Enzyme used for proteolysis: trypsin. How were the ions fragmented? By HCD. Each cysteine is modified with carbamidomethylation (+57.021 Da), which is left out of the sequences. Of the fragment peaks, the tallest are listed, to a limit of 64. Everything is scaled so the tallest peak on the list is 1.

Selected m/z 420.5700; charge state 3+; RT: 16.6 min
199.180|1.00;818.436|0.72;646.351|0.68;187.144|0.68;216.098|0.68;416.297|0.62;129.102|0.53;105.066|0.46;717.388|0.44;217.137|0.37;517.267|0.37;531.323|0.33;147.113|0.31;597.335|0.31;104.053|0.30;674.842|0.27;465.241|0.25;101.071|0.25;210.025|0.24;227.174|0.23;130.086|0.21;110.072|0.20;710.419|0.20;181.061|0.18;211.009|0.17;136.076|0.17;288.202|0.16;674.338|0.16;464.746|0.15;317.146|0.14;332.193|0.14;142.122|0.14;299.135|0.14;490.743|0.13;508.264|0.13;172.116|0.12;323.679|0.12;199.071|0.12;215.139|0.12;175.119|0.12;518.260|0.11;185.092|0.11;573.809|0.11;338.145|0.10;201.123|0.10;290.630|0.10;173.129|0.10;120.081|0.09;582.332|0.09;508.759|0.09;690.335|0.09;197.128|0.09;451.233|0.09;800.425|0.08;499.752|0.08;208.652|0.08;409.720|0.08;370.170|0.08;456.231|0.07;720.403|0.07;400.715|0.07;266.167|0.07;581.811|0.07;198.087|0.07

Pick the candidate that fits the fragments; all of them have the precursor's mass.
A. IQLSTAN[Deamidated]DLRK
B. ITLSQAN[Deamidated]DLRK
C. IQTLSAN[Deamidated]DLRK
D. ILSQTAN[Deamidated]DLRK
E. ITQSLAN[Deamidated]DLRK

ILSQTAN[Deamidated]DLRK, candidate D.

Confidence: 0.99
Peak identities:
| m/z | ion |
|---|---|
| 101.071 | Imm-Q |
| 129.102 | y1-H2O |
| 130.086 | y1-NH3 |
| 147.113 | y1 |
| 173.129 | LS-CO internal |
| 198.087 | SQ-H2O internal |
| 199.180 | a2 |
| 201.123 | LS internal |
| 208.652 | y3^2 |
| 216.098 | SQ internal |
| 227.174 | b2 |
| 266.167 | y4^2 |
| 299.135 | SQT-H2O internal |
| 317.146 | SQT internal |
| 323.679 | y5^2 |
| 400.715 | y7-H2O^2 |
| 409.720 | y7^2 |
| 416.297 | y3 |
| 464.746 | y8-H2O^2 |
| 465.241 | y8-NH3^2 |
| 508.264 | y9-H2O^2 |
| 517.267 | y9^2 |
| 531.323 | y4 |
| 573.809 | y10^2 |
| 646.351 | y5 |
| 717.388 | y6 |
| 800.425 | y7-H2O |
| 818.436 | y7 |